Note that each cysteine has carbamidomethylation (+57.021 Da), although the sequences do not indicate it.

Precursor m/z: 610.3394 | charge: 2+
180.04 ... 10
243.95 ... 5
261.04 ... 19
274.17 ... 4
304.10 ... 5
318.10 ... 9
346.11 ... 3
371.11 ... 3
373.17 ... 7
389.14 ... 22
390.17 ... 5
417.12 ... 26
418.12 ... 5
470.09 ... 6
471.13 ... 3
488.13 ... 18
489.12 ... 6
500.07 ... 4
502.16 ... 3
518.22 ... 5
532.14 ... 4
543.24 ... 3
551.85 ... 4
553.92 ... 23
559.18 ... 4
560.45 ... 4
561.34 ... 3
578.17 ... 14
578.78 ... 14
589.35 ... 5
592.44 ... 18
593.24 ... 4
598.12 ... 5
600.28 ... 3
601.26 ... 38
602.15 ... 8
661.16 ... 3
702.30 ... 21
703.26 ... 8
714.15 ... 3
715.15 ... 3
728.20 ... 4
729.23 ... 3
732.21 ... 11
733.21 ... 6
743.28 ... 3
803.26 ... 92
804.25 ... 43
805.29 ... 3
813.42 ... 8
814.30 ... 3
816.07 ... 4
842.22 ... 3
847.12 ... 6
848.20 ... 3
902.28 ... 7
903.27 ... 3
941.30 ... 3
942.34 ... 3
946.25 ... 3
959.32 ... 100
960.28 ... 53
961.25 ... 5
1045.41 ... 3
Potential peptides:
- LM(+15.99)GVTTLDVVR	0.99
PTMs: oxidation on M2; Calculated monoisotopic mass: 1218.6642 Da; Error: +0.0 ppm; Cleavages seen: 9 of 10; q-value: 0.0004; From protein: Malate dehydrogenase (KP509_28G009700, A0A8T2RC08); Location: 187-197; Precursor neutral mass: 1218.664 Da; Residues the ladder does not order: T6-L7
Peak annotations:
  959.32 y9
  803.26 y7
  960.28 y9 iso1
  804.25 y7 iso1
  417.12 b4
  553.92 y10++
  389.14 a4
  702.30 y6
  261.04 b2
  488.13 y4
  732.21 b7
  318.10 b3
  703.26 y6 iso1
  373.17 y3
  902.28 y8
  733.21 b7 iso1
  489.12 y4 iso1
  470.09 y4-H2O
  518.22 b5
  418.12 b4 iso1
  274.17 y2
  500.07 b5-H2O
  903.27 y8 iso1
  1045.41 b10
  946.25 b9

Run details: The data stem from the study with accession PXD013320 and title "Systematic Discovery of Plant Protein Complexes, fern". The biological source of the sample is Ceratopteris richardii. The sample: run type: fraction series; material: frond extract; extract: native extract, size exclusion chromatography. The proteins had been digested by trypsin. The mass spectrometer used for acquisition was Orbitrap Fusion. Low-resolution MS/MS; allow 0.5 m/z on fragment masses.